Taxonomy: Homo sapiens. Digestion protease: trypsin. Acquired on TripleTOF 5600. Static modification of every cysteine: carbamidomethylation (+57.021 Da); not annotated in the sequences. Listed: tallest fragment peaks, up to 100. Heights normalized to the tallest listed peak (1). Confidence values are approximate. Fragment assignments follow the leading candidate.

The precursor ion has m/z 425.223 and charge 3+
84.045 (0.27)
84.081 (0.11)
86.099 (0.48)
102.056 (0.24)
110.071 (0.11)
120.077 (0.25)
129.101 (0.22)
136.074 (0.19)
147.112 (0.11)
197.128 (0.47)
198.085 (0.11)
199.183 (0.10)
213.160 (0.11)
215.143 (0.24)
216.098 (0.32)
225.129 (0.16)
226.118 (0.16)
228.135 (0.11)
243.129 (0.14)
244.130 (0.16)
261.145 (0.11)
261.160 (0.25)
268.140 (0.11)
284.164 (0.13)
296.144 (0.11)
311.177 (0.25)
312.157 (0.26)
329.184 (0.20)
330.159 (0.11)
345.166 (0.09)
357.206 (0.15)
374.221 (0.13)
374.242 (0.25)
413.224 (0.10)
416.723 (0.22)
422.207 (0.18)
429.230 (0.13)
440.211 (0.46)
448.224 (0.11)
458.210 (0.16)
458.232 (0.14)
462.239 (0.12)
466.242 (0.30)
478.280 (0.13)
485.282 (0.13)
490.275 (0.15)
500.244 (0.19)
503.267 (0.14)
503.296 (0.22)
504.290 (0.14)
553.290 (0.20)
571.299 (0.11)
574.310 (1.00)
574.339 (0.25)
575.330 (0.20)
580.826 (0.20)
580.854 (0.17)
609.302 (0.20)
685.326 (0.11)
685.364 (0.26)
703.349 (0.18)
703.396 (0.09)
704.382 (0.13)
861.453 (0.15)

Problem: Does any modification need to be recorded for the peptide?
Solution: No, none to report.

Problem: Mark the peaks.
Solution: 147.112 = y1, 261.160 = y2, 374.242 = y3, 574.310 = y5, 703.349 = y6, 243.129 = b2, 330.159 = b3, 458.232 = b4, 571.299 = b5, 129.101 = y1-H2O, 244.130 = y2-NH3, 357.206 = y3-NH3, 685.364 = y6-H2O, 312.157 = b3-H2O, 440.211 = b4-H2O, 553.290 = b5-H2O, 102.056 = a1, 215.143 = a2, 84.045 = Imm-E-H2O, 84.081 = Imm-K-NH3, 86.099 = Imm-L/I

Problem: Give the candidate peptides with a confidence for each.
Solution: ELSQIEAELNK, near certain, 99%

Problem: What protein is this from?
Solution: Nucleoporin NUP188 (NUP188, Q5SRE5), residues 28 to 38.

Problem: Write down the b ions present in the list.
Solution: b2, b3, b4 and b5.

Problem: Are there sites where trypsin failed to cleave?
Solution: There are none.